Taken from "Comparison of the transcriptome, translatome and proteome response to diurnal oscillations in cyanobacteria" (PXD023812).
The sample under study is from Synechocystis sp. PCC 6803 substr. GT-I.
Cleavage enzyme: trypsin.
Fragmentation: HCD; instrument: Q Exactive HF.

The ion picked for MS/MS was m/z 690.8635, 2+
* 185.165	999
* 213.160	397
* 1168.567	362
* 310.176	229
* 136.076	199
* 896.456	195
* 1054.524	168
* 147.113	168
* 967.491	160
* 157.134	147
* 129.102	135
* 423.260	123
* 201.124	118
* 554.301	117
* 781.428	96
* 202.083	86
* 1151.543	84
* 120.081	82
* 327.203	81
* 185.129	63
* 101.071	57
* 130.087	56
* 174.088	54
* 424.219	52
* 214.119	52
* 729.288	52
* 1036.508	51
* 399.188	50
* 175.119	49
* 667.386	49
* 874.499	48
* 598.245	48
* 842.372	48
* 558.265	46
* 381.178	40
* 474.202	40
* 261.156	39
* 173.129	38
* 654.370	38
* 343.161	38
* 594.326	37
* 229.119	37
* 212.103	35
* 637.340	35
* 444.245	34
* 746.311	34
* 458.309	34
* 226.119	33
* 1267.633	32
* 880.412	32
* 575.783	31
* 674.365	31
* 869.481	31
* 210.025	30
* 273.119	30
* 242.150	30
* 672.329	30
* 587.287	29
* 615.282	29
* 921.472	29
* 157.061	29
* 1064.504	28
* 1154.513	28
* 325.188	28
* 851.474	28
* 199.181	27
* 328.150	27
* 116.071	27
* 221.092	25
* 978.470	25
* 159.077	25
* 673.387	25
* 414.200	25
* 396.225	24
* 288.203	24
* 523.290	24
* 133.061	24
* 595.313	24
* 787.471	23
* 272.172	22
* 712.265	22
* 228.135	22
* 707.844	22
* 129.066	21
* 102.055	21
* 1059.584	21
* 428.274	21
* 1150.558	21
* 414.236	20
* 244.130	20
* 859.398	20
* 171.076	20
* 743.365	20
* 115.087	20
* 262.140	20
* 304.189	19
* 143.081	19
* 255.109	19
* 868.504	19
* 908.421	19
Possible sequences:
  LVNSADNLMIYK - near certain, 99%
Mods: none
Elemental formula: C61H101N15O19S
Error: +0.4 ppm
Matched intensity: 64%
Bond coverage: 11 of 11
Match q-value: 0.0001
Species: Synechocystis sp.
Measured neutral mass: 1379.712 Da
Order not fixed by the main ion series: none
Marked peaks:
y1 147.113
y2 310.176
y3 423.260
y4 554.301
y5 667.386
y6 781.428
y7 896.456
y8 967.491
y9 1054.524
y10 1168.567
y11 1267.633
b2 213.160
b3 327.203
b4 414.236
y1-H2O 129.102
y1-NH3 130.087
y9-H2O 1036.508
y10-H2O 1150.558
y10-NH3 1151.543
y10-H2O++ 575.783
b4-H2O 396.225
a2 185.165
internal SA 159.077
internal NS-CO 174.088
internal NS 202.083
internal VN 214.119
internal NL 228.135
internal NSA-H2O 255.109
internal NSA 273.119
internal DNL 343.161
internal ADNL 414.200
internal DNLM 474.202
Y immonium 136.076